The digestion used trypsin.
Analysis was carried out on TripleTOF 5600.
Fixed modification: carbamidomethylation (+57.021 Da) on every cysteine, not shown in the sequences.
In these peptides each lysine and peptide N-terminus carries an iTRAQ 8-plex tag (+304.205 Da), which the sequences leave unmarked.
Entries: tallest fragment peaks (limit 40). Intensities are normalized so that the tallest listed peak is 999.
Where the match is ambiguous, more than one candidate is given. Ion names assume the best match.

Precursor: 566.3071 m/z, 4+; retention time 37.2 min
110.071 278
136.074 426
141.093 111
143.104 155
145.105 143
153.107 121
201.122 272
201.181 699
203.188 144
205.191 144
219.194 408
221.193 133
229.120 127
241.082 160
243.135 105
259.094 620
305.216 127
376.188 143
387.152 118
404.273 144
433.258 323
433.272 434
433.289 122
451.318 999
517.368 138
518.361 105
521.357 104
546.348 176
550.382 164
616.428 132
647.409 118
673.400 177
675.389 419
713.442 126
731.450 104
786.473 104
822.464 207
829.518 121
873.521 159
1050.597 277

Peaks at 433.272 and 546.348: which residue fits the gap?
Measured gap 113.076 versus residue mass 113.084: a match to leucine or isoleucine (L/I).

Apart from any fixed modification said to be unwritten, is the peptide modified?
The answer is no.

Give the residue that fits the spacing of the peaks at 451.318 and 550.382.
For a gap of 99.064, the match is valine (V), with residue mass 99.068.

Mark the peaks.
y1 +K = 451.32, y2 +V = 550.38, y3 +Y = 713.44, b1 +Q = 433.27, b2 +L = 546.35, b3 +E = 675.39, b4 +F = 822.46, b6 +ID = 1050.60, a2 = 518.36, a3 = 647.41, internal FID = 376.19, internal QEE = 387.15, Y immonium = 136.07, intact tag = 305.22

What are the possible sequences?
QLEFIDIQEEYVK, probability 99%

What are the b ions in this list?
b1, b2, b3, b4 and b6.

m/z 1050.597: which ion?
Peak at m/z 1050.597, assigned b6: the first 6 residues (QLEFID), charge 1+.

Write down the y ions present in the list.
y1, y2 and y3.

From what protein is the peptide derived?
26S proteasome regulatory subunit 6B homolog (Ahy_A01g003134, A0A445ESM3), residues 54 to 66.